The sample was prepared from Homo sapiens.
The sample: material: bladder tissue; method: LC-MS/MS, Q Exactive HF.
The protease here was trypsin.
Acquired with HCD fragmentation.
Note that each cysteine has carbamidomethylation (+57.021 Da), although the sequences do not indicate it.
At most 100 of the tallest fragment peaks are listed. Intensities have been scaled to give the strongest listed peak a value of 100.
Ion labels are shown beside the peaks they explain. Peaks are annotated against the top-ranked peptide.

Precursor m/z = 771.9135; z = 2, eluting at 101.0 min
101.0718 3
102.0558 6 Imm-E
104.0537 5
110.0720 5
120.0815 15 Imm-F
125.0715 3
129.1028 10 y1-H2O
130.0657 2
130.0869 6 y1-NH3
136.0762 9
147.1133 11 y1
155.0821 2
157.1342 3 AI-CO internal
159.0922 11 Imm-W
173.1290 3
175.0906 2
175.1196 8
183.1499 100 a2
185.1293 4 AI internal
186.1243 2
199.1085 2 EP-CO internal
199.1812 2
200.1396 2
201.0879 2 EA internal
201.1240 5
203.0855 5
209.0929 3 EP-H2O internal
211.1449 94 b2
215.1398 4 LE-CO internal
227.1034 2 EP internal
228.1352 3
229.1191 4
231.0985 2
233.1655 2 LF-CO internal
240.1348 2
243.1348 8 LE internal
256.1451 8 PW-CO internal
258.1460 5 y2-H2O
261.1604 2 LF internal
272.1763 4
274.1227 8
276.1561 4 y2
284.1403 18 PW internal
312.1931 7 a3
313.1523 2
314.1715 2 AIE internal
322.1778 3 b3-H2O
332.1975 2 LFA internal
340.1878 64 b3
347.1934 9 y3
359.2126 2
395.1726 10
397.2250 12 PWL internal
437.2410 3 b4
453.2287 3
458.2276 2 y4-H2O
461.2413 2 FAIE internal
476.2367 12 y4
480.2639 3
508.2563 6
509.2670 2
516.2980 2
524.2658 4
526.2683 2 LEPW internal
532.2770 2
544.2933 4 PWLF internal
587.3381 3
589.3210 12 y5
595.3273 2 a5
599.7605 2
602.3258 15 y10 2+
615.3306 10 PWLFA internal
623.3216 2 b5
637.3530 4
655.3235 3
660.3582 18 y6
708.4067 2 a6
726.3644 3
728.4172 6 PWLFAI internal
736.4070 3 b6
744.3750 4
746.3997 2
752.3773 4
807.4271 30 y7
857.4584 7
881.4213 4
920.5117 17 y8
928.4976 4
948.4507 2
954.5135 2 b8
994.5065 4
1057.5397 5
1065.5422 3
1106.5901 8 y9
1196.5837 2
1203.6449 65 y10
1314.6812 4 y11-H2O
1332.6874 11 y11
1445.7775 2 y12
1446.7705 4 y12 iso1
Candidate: PLEPWLFAIEAEK
Estimated probability: 0.99
Modified residues: none
Calculated mass: 1541.8130 Da
Mass error: -0.3 ppm
Intensity explained: 79%
Bond coverage: 12 of 12
From protein: Nuclear exosome regulator NRDE2 (NRDE2, Q9H7Z3)
Position in protein: 1030-1042
Organism: Homo sapiens
Precursor neutral mass: 1541.812 Da
Stretches of unproven order: none